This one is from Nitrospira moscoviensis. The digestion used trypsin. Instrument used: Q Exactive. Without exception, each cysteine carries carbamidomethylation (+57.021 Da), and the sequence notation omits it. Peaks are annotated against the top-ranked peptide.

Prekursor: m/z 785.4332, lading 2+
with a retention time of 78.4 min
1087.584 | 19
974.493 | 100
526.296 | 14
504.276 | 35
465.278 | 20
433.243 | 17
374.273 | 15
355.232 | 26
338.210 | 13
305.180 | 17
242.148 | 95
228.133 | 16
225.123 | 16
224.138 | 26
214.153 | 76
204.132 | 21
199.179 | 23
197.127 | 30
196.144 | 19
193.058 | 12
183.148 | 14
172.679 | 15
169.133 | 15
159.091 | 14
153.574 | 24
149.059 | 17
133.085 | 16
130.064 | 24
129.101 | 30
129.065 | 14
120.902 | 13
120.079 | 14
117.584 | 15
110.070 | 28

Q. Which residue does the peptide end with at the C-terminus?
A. Lysine (K).

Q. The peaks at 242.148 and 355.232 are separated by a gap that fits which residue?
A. That is a gap of 113.084, so it matches leucine or isoleucine (L/I) (residue mass 113.084).

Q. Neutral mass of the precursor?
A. From (m/z − 1.00728) × 2 we get 1568.852 Da.

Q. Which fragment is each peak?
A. y2 +GK at 204.132, y3 +T at 305.180, y5 +GA at 433.243, y6 +A at 504.276, y10 at 974.493, y11 +L at 1087.584, b2 +QI at 242.148, b3 +I at 355.232, y1-H2O at 129.101, b2-H2O at 224.138, b2-NH3 at 225.123, b3-NH3 at 338.210, b4-H2O at 465.278, a2 at 214.153, internal AG at 129.065

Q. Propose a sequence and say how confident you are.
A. {"QIIQLPLEMAGATGK": "almost certain"}